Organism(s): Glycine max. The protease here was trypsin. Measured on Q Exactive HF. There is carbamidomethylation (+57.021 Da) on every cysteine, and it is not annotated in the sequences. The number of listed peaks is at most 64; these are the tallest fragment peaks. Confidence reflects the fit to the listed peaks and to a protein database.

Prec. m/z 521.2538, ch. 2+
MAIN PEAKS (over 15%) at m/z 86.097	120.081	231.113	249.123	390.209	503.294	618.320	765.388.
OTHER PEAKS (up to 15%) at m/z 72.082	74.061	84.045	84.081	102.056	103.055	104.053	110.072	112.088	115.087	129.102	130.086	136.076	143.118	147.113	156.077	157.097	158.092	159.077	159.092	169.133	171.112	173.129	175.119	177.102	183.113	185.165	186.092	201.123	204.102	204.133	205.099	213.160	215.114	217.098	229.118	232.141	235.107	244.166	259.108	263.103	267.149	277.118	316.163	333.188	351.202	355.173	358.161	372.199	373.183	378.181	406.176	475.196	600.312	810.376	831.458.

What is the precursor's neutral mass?
Take the m/z, subtract 1.00728, multiply what remains by 2, and you get 1040.493 Da.

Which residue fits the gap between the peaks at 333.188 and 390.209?
The gap comes to 57.021. The residue that fits is glycine (G), residue mass 57.021.

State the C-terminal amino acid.
Arginine, written R.

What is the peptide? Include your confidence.
EFFDLGTGR (99%)

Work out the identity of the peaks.
immonium T (74.061); immonium E-H2O (84.045); immonium L/I (86.097); a1 (102.056); immonium R-NH3 (112.088); immonium F (120.081); internal LG-CO (143.118); y1-NH3 (158.092); internal GT (159.077); internal LG (171.112); y1 (175.119); internal DL-CO (201.123); y2-NH3 (215.114); internal DL (229.118); y2 (232.141); internal FD-CO (235.107); a2 (249.123); b2-H2O (259.108); internal FD (263.103); b2 (277.118); y3-NH3 (316.163); y3 (333.188); y4-H2O (372.199); y4-NH3 (373.183); y4 (390.209); b3-H2O (406.176); y5 (503.294); y6-H2O (600.312); y6 (618.320); y7 (765.388)

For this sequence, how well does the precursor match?
Theoretical m/z 521.2536; mass error +0.3 ppm.

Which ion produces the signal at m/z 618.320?
Peak at m/z 618.320, assigned y6: the last 6 residues (DLGTGR), charge 1+.

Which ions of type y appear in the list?
y1, y2, y3, y4, y5, y6 and y7.

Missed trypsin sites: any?
Zero missed sites.